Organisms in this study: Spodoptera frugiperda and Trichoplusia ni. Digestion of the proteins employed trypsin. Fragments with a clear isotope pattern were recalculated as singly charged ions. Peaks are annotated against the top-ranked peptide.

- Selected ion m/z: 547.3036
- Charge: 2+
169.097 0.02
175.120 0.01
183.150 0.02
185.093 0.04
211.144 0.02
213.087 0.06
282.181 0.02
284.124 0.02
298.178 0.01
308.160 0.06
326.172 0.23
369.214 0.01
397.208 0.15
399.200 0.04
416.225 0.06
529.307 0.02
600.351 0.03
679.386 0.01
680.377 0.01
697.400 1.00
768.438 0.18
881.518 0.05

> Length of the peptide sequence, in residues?
Residues: 11.

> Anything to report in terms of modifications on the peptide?
No, none to report.

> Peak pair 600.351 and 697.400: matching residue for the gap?
A difference of 97.049 is observed; it matches proline (P), residue mass 97.053.

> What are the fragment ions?
169.097  int AP
175.120  y1+
183.150  int PL-CO
185.093  a2+
211.144  int PL
213.087  b2+
282.181  int PLA
298.178  a3+
308.160  b3-H2O+
326.172  b3+
369.214  a4+
397.208  b4+
399.200  y4-NH3+
416.225  y4+
529.307  y5+
600.351  y6+
679.386  y7-H2O+
680.377  y7-NH3+
697.400  y7+
768.438  y8+
881.518  y9+

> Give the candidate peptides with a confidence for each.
{"DPLAPALPGSR": "99%"}